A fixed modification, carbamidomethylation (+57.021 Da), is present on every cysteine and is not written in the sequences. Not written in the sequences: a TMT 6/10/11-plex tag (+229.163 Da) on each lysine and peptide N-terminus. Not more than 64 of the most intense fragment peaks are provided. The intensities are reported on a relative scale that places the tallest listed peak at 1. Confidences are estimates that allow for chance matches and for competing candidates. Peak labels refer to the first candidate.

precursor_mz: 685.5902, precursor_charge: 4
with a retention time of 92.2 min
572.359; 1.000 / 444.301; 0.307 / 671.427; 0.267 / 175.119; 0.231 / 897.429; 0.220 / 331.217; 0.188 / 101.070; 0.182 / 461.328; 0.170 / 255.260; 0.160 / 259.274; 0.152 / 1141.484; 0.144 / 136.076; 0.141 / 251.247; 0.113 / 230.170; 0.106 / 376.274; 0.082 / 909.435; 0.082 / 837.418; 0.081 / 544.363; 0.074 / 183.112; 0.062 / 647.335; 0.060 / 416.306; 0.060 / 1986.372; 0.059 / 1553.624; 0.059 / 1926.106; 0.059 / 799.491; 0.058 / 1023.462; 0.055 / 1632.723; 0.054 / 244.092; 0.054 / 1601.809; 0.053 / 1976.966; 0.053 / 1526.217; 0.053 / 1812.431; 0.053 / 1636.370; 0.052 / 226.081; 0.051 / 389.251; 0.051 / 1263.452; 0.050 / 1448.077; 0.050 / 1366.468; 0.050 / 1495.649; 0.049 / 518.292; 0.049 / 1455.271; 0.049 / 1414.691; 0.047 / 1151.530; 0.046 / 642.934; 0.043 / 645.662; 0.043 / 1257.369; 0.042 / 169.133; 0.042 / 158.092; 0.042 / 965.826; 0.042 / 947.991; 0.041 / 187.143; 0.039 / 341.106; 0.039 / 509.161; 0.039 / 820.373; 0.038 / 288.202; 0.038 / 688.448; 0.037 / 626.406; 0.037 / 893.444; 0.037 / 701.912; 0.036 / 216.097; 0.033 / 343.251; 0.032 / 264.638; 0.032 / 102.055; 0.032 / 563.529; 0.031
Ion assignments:
| m/z | ion |
|---|---|
| 101.070 | imm(Q) |
| 102.055 | imm(E) |
| 136.076 | imm(Y) |
| 158.092 | y1-NH3 |
| 175.119 | y1 |
| 216.097 | internal-SQ |
| 230.170 | cleaved tag |
| 244.092 | internal-DQ |
| 288.202 | y2 |
| 331.217 | b1 |
| 389.251 | y3 |
| 416.306 | a2 |
| 444.301 | b2 |
| 518.292 | y4 |
| 544.363 | a3 |
| 572.359 | b3 |
| 647.335 | y5 |
| 671.427 | b4 |
| 799.491 | b5 |
| 897.429 | y7 |
Candidate: TLQVQNDQASQREDSYEETIR
How sure: almost certain, 99%
Runners-up: none close
PTMs: only the fixed ones
Formula: C110[13C]4H184N33[15N]O44
Theoretical neutral mass: 2738.3310 Da
Error: +0.2 ppm
Share of listed intensity explained: 55%
Backbone bonds with an ion: 11 of 20
Neutral mass: 2738.332 Da
Residues the ladder does not order: N6-D14, S15-Y16

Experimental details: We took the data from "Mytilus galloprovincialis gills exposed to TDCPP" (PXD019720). Sample: Mytilus galloprovincialis. Sample details: run type: fraction series; material: gills; mixed conditions: control, solvent control (acetone) and TDCPP 10 µg/L at 7 and 28 days; extract: high pH reversed-phase peptide fraction; fraction: fraction 1. Protein digestion was performed with trypsin. MS used: LTQ Orbitrap Elite.